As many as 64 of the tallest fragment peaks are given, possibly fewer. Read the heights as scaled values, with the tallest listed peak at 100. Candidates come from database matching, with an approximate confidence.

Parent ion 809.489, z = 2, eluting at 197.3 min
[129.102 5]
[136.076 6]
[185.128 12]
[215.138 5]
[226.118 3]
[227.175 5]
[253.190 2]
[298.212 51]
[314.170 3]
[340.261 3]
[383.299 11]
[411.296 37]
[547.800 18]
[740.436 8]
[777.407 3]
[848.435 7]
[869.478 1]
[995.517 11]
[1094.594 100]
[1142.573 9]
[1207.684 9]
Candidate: IALLLPQEGPLAGVAR
Posterior probability: 90%
Molecular formula: C74H128N20O20
Monoisotopic mass: 1616.9614 Da
Explained intensity: 83%
Bonds covered: 6 of 15
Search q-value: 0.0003
Protein's organism: Pseudomonas putida
Measured neutral mass: 1616.963 Da
Stretches of unproven order: I1-A2, P6-Q7, G9-R16
Fragment assignments: 185.128 -> b(2); 226.118 -> int(PQ); 227.175 -> int(LL); 298.212 -> b(3); 340.261 -> int(LLL); 383.299 -> a(4); 411.296 -> b(4); 547.800 -> y(11)++; 740.436 -> y(8); 869.478 -> y(9); 1094.594 -> y(11); 1207.684 -> y(12)

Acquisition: The sample analysed here came from Pseudomonas putida KT2440. Sample details: strain: PaW85 (KT2440 isogenic); material: whole cells; genotype: rluA deletion; medium: M9 glucose + casamino acids; time: mid-log phase. The digestion used trypsin. The instrument in this experiment was LTQ Orbitrap XL.